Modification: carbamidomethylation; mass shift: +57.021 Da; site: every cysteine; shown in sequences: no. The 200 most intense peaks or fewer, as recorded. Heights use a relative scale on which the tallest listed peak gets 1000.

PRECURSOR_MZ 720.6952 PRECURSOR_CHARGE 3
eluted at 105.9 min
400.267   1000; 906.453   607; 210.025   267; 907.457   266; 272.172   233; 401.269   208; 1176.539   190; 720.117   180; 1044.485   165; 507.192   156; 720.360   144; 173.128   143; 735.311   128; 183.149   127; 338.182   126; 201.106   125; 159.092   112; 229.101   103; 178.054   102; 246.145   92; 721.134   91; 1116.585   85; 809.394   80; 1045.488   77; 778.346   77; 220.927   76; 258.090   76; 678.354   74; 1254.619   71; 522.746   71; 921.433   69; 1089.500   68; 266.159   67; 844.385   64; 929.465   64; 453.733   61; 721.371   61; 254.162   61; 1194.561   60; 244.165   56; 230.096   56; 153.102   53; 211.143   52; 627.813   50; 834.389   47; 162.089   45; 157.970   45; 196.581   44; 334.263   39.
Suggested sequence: SLHKYNWDPLPMYDPRK
Reliability: 0.90
Modified residues: none
Molecular formula: C100H146N26O26S
Calculated monoisotopic mass: 2159.0622 Da
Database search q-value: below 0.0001
Organism: Leishmania tarentolae
Neutral mass: 2159.064 Da
Residues whose order the peaks leave open: S1-H3, K4-W7, P9-L10, Y13-D14, P15-K17
Peak annotations: imm W = 159.09; a(2)+ = 173.13; internal PL-CO = 183.15; internal PM-CO = 201.11; internal PL = 211.14; internal PM = 229.10; internal PR = 254.16; internal HK = 266.16; b(3)+ = 338.18; y(3)+ = 400.27; y(3)+ M+1 = 401.27; y(7)++ = 453.73; internal PMYD = 507.19; b(8)++ = 522.75; b(10)++ = 627.81; y(5)+ = 678.35; y(6)+ = 809.39; y(7)+ = 906.45; y(7)+ M+1 = 907.46; b(7)+ = 929.47; b(8)+ = 1044.49; b(8)+ M+1 = 1045.49; y(9)+ = 1116.59; b(10)+ = 1254.62

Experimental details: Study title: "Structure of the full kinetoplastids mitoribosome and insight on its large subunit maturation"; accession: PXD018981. Organisms in this study: Leishmania tarentolae and Trypanosoma cruzi cruzi. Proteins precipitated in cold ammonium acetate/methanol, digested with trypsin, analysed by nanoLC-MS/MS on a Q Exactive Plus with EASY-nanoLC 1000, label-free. Enzyme used for proteolysis: trypsin.